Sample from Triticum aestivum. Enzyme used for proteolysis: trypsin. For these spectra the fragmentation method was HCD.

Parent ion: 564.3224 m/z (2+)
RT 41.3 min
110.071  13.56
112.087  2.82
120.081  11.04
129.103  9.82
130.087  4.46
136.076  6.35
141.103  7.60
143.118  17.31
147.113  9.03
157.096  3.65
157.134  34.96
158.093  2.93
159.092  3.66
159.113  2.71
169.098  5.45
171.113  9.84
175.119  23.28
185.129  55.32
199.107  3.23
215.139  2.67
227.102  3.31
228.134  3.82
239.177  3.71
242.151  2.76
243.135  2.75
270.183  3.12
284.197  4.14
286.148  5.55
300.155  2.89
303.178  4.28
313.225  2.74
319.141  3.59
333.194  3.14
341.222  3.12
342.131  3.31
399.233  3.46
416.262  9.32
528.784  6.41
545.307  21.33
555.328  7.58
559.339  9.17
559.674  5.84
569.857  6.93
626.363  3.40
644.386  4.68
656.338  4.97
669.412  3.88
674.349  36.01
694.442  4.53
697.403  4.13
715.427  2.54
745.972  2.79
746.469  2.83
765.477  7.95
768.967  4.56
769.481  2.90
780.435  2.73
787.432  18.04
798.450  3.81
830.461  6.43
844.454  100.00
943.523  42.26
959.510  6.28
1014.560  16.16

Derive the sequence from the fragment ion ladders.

The precursor sits at m/z 564.3224 with charge 2+, so the neutral mass is 1126.630 Da.

Here is the y series, read from the C-terminus and starting from water plus a proton (19.018):
y1 175.119: +156.101 = R
y2 303.178: +128.059 = Q
y3 416.262: +113.084 = L/I
y4 545.307: +129.045 = E
y5 674.349: +129.042 = E
y6 787.432: +113.083 = L/I
y7 844.454: +57.022 = G
y8 943.523: +99.069 = V
y9 1014.560: +71.037 = A
From: last y ion; to: whole peptide (MH+); difference: 113.08 = L/I

With a proton (1.007) as the starting point, the b ladder from the N-terminus reads:
b2 185.129: +184.122 = a mass that would fit A + L/I
b3 284.197: +99.068 = V
b4 341.222: +57.025 = G

The peptide matched here is LAVGLEELQR; its mass is calculated as 1126.635 Da. Note that the steps do not separate L from I.

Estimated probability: 99%
Identified fragments: 175.119 [y1]; 303.178 [y2]; 416.262 [y3]; 545.307 [y4]; 674.349 [y5]; 787.432 [y6]; 844.454 [y7]; 943.523 [y8]; 1014.560 [y9]; 185.129 [b2]; 284.197 [b3]; 341.222 [b4]; 158.093 [y1-NH3]; 399.233 [y3-NH3]; 656.338 [y5-H2O]; 157.134 [a2]; 313.225 [a4]; 129.103 [int. VG-CO]; 143.118 [int. AV-CO]; 157.096 [int. VG]; 171.113 [int. AV]; 215.139 [int. LE-CO]; 228.134 [int. AVG]; 242.151 [int. LQ]; 243.135 [int. LE]; 270.183 [int. VGL]; 300.155 [int. GLE]; 112.087 [Imm-R-NH3]